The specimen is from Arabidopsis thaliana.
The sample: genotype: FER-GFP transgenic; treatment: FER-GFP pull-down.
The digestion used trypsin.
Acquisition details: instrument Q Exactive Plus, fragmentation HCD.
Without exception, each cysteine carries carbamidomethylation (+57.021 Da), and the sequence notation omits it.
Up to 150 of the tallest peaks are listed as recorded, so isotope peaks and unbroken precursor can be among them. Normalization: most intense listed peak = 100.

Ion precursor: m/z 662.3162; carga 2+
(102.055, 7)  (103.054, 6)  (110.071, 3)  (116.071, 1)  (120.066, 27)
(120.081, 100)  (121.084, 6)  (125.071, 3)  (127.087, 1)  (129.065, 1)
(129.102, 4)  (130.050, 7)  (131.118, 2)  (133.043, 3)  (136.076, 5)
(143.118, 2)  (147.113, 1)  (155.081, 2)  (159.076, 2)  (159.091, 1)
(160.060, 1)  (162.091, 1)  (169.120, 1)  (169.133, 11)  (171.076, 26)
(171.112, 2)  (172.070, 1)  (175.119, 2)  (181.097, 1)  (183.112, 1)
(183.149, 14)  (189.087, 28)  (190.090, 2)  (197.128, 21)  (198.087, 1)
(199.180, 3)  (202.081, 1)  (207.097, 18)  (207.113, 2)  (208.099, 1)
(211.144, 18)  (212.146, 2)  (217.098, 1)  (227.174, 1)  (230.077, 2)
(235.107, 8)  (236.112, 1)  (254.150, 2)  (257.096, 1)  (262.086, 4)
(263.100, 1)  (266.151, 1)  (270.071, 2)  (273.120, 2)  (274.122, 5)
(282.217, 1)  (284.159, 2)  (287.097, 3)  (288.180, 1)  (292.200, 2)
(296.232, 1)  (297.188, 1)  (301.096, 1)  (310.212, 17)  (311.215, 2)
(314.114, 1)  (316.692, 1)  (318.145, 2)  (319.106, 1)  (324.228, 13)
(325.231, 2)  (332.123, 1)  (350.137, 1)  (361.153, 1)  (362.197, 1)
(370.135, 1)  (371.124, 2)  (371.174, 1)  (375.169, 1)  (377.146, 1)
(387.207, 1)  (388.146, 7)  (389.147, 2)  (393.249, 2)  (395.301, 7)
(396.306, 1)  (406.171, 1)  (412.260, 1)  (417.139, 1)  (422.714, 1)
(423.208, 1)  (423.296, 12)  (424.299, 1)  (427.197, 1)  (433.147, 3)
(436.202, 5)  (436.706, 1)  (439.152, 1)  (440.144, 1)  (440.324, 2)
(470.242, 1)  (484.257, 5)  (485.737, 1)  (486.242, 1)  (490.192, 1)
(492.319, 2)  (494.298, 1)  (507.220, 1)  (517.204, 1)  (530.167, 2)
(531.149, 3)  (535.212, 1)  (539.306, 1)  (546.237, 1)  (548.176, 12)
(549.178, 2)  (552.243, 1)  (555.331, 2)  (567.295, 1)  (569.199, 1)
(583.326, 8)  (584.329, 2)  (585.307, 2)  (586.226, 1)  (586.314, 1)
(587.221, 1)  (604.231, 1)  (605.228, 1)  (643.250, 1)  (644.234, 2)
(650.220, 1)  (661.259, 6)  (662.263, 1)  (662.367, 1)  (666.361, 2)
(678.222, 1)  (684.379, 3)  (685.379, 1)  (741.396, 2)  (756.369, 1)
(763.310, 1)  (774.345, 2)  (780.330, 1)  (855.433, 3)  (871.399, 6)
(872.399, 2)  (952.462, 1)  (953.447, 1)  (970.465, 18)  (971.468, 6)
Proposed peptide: VPIICTGNDFST - 99%
Molecular formula: C57H90N14O20S; Monoisotopic mass: 1322.6177 Da; Precursor error: +0.1 ppm; Explained intensity: 71%; Order not shown by the fragments: V1-P2
Assigned peaks: 102.06 (y1-H2O) | 120.07 (y1) | 120.08 (imm(F)) | 121.08 (imm(F) 13C) | 133.04 (imm(C(cam))) | 159.08 (internal-TG) | 169.13 (a2) | 172.07 (internal-GN) | 183.15 (internal-PI-CO) | 189.09 (y2-H2O) | 190.09 (y2-H2O 13C) | 197.13 (b2) | 199.18 (internal-II-CO) | 202.08 (internal-ND-CO) | 207.10 (y2) | 207.11 (internal-FS-CO) | 208.10 (y2 13C) | 211.14 (internal-PI) | 212.15 (internal-PI 13C) | 217.10 (internal-FS-H2O) | 227.17 (internal-II) | 230.08 (internal-ND) | 235.11 (internal-FS) | 236.11 (internal-FS 13C) | 262.09 (internal-CT) | 263.10 (internal-DF) | 273.12 (internal-TGN) | 274.12 (internal-IC) | 282.22 (a3) | 287.10 (internal-GND) | 292.20 (b3-H2O) | 301.10 (internal-CTG-H2O) | 310.21 (b3) | 311.22 (b3 13C) | 319.11 (internal-CTG) | 324.23 (internal-PII) | 325.23 (internal-PII 13C) | 332.12 (internal-DFS-H2O) | 350.14 (internal-DFS) | 375.17 (internal-ICT) | 377.15 (internal-NDF) | 387.21 (internal-IIC) | 388.15 (internal-TGND) | 389.15 (internal-TGND 13C) | 395.30 (a4) | 396.31 (a4 13C) | 423.30 (b4) | 424.30 (b4 13C) | 433.15 (internal-CTGN) | 484.26 (internal-PIIC) | 555.33 (a5) | 583.33 (b5) | 584.33 (b5 13C) | 585.31 (internal-PIICT) | 586.31 (internal-PIICT 13C) | 666.36 (b6-H2O) | 684.38 (b6) | 685.38 (b6 13C) | 741.40 (b7) | 855.43 (b8) | 952.46 (b9-H2O) | 953.45 (b9-NH3) | 970.47 (b9) | 971.47 (b9 13C)